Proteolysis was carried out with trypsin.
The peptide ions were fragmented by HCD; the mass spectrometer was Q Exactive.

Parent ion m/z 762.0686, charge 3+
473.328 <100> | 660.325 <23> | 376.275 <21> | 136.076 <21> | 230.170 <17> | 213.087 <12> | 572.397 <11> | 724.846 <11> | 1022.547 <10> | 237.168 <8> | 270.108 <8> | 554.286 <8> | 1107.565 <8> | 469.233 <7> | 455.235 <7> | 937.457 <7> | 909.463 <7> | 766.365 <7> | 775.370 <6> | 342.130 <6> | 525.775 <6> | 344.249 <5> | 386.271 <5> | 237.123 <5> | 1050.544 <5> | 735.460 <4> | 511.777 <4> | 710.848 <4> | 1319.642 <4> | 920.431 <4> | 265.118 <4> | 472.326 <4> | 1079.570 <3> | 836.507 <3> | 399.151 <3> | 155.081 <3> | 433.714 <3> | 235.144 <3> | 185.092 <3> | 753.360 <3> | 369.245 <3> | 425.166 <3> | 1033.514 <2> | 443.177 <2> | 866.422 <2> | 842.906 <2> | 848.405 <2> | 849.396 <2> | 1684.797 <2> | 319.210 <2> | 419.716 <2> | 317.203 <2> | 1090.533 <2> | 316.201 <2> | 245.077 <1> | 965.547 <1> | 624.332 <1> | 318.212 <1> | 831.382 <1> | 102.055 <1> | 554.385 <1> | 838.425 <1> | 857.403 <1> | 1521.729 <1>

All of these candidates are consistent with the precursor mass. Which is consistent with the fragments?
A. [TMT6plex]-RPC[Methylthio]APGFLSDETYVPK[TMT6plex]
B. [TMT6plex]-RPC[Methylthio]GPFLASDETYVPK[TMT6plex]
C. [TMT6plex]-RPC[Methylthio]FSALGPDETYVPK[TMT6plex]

C

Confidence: high, 99%
Ions assigned: 102.06 [immonium E], 136.08 [immonium Y], 155.08 [int(GP)], 185.09 [int(PD-28)], 213.09 [int(PD)], 230.17 [tag ion], 237.12 [int(TY-28)], 237.17 [y2(2+)], 245.08 [int(DE)], 265.12 [int(TY)], 270.11 [int(GPD)], 342.13 [int(PDE)], 376.28 [y1], 386.27 [b1], 399.15 [int(GPDE)], 433.71 [b5(2+)], 443.18 [int(PDET)], 469.23 [b6(2+)], 473.33 [y2], 525.78 [b7(2+)], 554.29 [b8(2+)], 554.39 [y3-18], 572.40 [y3], 660.33 [b10(2+)], 724.85 [b11(2+)], 735.46 [y4], 766.37 [b12-18(2+)], 775.37 [b12(2+)], 836.51 [y5], 838.43 [a5], 848.41 [b5-18], 849.40 [b5-17], 866.42 [b5], 909.46 [a6], 920.43 [b6-17], 937.46 [b6], 965.55 [y6], 1022.55 [a7], 1033.51 [b7-17], 1050.54 [b7], 1079.57 [a8], 1090.53 [b8-17], 1107.57 [b8], 1319.64 [b10]